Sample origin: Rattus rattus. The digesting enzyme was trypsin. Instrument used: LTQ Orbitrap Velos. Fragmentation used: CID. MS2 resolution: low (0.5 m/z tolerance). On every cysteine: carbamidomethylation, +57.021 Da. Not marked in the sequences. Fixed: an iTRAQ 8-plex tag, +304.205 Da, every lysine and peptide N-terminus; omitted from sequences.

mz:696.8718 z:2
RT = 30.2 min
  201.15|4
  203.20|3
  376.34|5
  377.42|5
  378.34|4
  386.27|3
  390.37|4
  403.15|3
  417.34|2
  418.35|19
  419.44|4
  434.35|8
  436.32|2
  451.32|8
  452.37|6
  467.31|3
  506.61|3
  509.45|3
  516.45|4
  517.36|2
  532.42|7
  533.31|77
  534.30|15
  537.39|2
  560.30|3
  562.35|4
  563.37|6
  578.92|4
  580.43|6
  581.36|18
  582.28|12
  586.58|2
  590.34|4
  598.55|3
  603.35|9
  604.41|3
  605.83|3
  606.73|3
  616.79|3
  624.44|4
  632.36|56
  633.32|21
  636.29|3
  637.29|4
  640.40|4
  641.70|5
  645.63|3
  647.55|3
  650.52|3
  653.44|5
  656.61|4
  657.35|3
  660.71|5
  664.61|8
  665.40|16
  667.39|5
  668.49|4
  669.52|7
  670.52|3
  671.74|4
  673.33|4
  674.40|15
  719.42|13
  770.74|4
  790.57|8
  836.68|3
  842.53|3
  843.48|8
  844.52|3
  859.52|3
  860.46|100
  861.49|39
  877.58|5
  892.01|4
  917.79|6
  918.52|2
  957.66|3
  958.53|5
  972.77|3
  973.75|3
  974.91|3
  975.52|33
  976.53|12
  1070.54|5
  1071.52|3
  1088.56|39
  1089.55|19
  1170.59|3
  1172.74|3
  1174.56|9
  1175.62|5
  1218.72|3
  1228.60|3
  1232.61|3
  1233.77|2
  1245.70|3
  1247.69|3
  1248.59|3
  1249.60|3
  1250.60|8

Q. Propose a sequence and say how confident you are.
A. LDGEASINNR
How sure: secure

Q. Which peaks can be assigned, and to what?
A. 390.37 -> a1; 403.15 -> y3; 418.35 -> b1; 419.44 -> b1+i; 533.31 -> b2; 534.30 -> b2+i; 562.35 -> a3; 590.34 -> b3; 603.35 -> y5; 604.41 -> y5+i; 657.35 -> y6-NH3; 674.40 -> y6; 719.42 -> b4; 790.57 -> b5; 842.53 -> y8-H2O; 843.48 -> y8-NH3; 844.52 -> y8-NH3+i; 859.52 -> b6-H2O; 860.46 -> y8; 861.49 -> y8+i; 877.58 -> b6; 975.52 -> y9; 976.53 -> y9+i; 1218.72 -> b9

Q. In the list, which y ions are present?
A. y3, y5, y6, y8 and y9.